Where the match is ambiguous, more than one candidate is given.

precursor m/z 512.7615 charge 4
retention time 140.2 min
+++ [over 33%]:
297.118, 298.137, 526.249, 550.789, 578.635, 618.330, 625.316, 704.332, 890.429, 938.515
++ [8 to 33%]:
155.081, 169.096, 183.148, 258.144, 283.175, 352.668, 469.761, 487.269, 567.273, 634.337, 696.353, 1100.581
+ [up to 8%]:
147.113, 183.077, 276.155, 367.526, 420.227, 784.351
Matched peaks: y1 at 147.113; y2 at 276.155; y4 at 567.273; y5 at 704.332; y5++ at 352.668; y7 at 890.429; y9 at 1100.581; y9++ at 550.789; y9+++ at 367.526; y15+++ at 578.635; y2-H2O at 258.144; b2-NH3 at 183.077; b3-H2O at 297.118; b8-NH3 at 784.351; int. PG at 155.081; int. PGK at 283.175
Matches:
- QADPGKGFFPLSVHYQEK (90%)
Mods: none; Molecular formula: C95H138N24O27; Precursor error: +0.3 ppm; Bonds covered: 7 of 17; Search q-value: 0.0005; Protein: Polyribonucleotide nucleotidyltransferase (pnp, Q88DW0); Organism: Pseudomonas putida

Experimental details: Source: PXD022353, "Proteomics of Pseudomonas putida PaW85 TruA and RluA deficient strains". The origin of the sample is Pseudomonas putida KT2440. The sample: strain: PaW85 (KT2440 isogenic); material: whole cells; genotype: wild type; medium: M9 glucose + casamino acids; time: mid-log phase. The protease used was trypsin. Instrument used: LTQ Orbitrap XL.